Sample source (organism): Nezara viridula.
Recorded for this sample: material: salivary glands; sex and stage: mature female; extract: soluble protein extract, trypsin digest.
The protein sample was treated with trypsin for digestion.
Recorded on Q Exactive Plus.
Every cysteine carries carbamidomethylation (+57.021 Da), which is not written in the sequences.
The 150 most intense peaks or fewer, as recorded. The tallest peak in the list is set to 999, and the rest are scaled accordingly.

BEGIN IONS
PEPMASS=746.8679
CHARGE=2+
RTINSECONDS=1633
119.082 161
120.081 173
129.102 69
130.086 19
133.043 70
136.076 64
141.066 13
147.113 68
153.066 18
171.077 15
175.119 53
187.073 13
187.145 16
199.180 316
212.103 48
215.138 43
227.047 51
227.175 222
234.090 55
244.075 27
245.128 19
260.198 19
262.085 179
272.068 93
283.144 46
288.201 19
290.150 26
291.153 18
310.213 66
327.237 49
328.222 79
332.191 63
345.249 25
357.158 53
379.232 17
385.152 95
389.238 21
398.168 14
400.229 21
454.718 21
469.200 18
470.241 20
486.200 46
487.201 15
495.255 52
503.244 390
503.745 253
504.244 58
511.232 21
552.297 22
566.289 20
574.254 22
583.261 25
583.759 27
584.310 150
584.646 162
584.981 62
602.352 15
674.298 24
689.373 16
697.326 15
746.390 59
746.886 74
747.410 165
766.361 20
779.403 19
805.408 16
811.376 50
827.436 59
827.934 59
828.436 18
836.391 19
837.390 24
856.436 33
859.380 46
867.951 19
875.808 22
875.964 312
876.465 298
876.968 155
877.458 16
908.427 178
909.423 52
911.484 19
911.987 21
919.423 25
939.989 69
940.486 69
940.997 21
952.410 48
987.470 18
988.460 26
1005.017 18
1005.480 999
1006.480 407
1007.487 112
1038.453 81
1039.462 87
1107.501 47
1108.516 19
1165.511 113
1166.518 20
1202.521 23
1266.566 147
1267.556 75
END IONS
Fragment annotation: y1-H2O at 129.102, y1-NH3 at 130.086, imm. C(cam) at 133.043, imm. Y at 136.076, y1 at 147.113, internal IT-CO at 187.145, a2 at 199.180, internal PN at 212.103, internal IT at 215.138, b2 at 227.175, internal TC-CO at 234.090, internal TC-H2O at 244.075, internal TC at 262.085, b3-H2O at 310.213, b3 at 328.222, y3 at 332.191, y8++ at 454.718, b4-H2O at 470.241, y4 at 495.255, y9++ at 503.244, y9++ isotope at 503.745, y9++ 2nd isotope at 504.244, internal PPNMA at 511.232, y5 at 566.289, y10++ at 583.261, y10++ isotope at 583.759, internal PPNMAY at 674.298, y6 at 697.326, y7 at 811.376, y8 at 908.427, y8 isotope at 909.423, y9-NH3 at 988.460, y9 at 1005.480, y9 isotope at 1006.480, y9 2nd isotope at 1007.487, y10 at 1165.511, y10 isotope at 1166.518, y11 at 1266.566
Possible identities:
1. LITCPPNMAYGQK [secure, 99%]
Mods: only the fixed ones | Theoretical neutral mass: 1491.7214 Da | Matched intensity: 55% | Cleavages seen: 10 of 12 | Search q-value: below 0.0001 | Source protein: FK506-binding protein (NEZAVI_LOCUS6572, A0A9P0MEG7) | Location: 371-383 | Organism: Nezara viridula | Neutral mass: 1491.721 Da